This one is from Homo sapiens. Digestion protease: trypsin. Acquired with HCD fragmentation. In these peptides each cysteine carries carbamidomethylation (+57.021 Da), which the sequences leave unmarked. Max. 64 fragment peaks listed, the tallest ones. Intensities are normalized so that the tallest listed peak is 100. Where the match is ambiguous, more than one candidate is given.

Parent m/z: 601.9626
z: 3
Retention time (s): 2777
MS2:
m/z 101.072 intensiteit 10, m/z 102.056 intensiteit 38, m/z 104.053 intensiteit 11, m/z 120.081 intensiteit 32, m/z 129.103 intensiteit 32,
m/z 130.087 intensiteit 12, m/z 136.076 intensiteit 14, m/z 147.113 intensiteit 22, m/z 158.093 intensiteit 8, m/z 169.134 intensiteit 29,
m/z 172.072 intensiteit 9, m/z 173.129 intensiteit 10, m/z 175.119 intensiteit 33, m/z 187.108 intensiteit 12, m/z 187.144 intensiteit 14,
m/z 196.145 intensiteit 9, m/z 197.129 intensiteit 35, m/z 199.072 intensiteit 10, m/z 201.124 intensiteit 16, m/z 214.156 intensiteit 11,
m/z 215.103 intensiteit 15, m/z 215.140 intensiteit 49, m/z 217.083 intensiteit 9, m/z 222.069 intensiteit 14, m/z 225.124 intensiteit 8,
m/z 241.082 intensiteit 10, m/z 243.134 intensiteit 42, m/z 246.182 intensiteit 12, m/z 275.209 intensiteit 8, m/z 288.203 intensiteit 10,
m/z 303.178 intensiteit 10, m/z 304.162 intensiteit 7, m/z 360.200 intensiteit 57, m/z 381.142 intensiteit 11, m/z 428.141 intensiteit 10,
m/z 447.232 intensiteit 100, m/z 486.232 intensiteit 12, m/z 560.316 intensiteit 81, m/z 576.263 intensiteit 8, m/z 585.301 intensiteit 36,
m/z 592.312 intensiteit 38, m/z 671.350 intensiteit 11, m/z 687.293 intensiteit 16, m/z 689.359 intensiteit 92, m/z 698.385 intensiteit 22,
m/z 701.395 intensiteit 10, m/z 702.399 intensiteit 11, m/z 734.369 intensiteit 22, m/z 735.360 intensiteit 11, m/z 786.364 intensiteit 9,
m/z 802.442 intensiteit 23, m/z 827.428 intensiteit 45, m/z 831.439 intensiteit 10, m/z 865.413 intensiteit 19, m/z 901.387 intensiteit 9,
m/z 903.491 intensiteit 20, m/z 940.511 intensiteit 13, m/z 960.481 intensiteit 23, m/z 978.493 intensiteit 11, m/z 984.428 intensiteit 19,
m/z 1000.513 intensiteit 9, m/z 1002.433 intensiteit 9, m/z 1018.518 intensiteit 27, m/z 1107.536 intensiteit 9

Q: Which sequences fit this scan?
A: {"IEGSGDQVDTLELSGGAR": "almost certain"}

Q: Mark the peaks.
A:
175.119: y1
303.178: y3
360.200: y4
447.232: y5
560.316: y6
689.359: y7
802.442: y8
903.491: y9
1018.518: y10
243.134: b2
687.293: b7
786.364: b8
901.387: b9
1002.433: b10
158.093: y1-NH3
671.350: y7-H2O
1000.513: y10-H2O
225.124: b2-H2O
984.428: b10-H2O
215.140: a2
173.129: internal LS-CO
187.108: internal VD-CO
199.072: internal DT-H2O
201.124: internal LS
215.103: internal VD
217.083: internal DT
101.072: Q immonium
102.056: E immonium

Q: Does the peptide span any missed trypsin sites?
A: No missed cleavages.

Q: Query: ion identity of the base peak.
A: The ion observed at m/z 447.232 is y5. It represents the last 5 residues (SGGAR), charge 1+.

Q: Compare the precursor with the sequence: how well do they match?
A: The m/z should be 601.9622 in theory, so the error is +0.7 ppm.

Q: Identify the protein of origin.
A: Dynamin-2 (DNM2, P50570), residues 344 to 361.